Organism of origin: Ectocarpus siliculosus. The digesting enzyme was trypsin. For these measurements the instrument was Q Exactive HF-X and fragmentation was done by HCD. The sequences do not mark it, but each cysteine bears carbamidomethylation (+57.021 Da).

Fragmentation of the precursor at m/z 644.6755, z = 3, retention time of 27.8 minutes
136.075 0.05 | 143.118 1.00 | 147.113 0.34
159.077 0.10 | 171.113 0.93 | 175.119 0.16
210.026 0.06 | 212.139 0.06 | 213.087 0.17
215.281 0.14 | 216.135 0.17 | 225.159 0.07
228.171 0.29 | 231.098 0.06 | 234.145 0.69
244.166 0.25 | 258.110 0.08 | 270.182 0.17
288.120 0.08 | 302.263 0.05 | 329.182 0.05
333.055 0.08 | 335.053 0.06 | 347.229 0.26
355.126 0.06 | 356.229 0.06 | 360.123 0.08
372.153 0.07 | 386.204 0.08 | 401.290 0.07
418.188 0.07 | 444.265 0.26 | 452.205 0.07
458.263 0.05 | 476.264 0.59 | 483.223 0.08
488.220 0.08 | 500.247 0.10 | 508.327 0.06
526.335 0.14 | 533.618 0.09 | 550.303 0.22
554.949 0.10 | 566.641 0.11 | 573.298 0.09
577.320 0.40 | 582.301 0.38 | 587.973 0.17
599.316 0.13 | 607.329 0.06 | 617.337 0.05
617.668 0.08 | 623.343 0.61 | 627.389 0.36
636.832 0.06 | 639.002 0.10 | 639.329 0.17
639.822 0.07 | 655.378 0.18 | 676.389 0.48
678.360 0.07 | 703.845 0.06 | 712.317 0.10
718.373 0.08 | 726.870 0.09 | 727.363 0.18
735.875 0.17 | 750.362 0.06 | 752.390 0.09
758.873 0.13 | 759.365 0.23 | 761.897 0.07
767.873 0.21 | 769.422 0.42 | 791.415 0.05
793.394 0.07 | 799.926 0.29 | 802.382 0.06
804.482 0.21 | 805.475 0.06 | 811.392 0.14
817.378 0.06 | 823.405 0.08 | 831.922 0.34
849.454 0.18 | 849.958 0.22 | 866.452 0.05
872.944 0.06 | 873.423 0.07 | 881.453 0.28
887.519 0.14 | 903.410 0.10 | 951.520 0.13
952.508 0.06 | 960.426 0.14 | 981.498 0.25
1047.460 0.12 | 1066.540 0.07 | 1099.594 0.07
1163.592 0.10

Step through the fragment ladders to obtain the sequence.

The precursor's neutral mass is 1931.005 Da, given m/z 644.6755 and charge 3+.

y-ion ladder, read starting at the C-terminus, from H2O plus a proton (19.018):
y1 147.113: +128.095 = K
y2 234.145: +87.032 = S
y3 347.229: +113.084 = L/I
y5 577.320: +230.091 = a gap that fits E + T, or M + V (order open)
y6 676.389: +99.069 = V
y7 804.482: +128.093 = K
y8 951.520: +147.038 = M(+15.99)
y9 1066.540: +115.020 = D
y10 1163.592: +97.052 = P
From the last y ion to the intact peptide (MH+): 768.42 = unidentified residues

b series, read from the N-terminus, beginning at a proton (1.007):
b2 171.113: +170.106 = a gap that fits A + V, or G + L/I (order open)
b3 270.182: +99.069 = V
b5 526.335: +256.153 = a gap that fits K + Q (order open)
b6 655.378: +129.043 = E
b7 769.422: +114.044 = N
b9 981.498: +212.076 = a gap that fits D + P (order open)

Together the steps give <gap 170.106>V<gap 256.153>ENPDM[+15.9949]KV<gap 230.091>LSK, with each open stretch written as its mass. I and L are not distinguished.

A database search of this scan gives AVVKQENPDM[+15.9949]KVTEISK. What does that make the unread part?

170.106 = AV (calculated 170.106)
256.153 = KQ (calculated 256.154)
230.091 = TE (calculated 230.090)
Peptide mass: 1931.003 Da (calculated).

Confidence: very high
Fragment matches: [(143.118, "a2"), (147.113, "y1"), (171.113, "b2"), (213.087, "int. PD"), (216.135, "y2-H2O"), (228.171, "int. VK"), (231.098, "int. TE"), (234.145, "y2"), (258.110, "int. QE"), (270.182, "b3"), (347.229, "y3"), (356.229, "int. VKQ"), (360.123, "int. PDM[+15.9949]"), (372.153, "int. QEN"), (386.204, "int. KQE"), (458.263, "y4-H2O"), (488.220, "int. PDM[+15.9949]K"), (500.247, "int. KQEN"), (508.327, "b5-H2O"), (526.335, "b5"), (550.303, "y10-CH4SO++"), (554.949, "y14+++"), (573.298, "y10-H2O++"), (577.320, "y5"), (582.301, "y10++"), (587.973, "y15+++"), (607.329, "y11-CH4SO++"), (623.343, "p-CH4SO+++"), (639.002, "p-NH3+++"), (639.329, "y11++"), (655.378, "b6"), (676.389, "y6"), (678.360, "b12++"), (703.845, "y12++"), (735.875, "y13-CH4SO++"), (752.390, "b7-NH3"), (758.873, "y13-H2O++"), (759.365, "y13-NH3++"), (767.873, "y13++"), (769.422, "b7"), (793.394, "b14++"), (799.926, "y14-CH4SO++"), (804.482, "y7"), (823.405, "y14-NH3++"), (831.922, "y14++"), (849.454, "b8-NH3"), (872.944, "y15-NH3++"), (881.453, "y15++"), (887.519, "y8-CH4SO"), (951.520, "y8"), (981.498, "b9"), (1066.540, "y9"), (1099.594, "y10-CH4SO"), (1163.592, "y10")]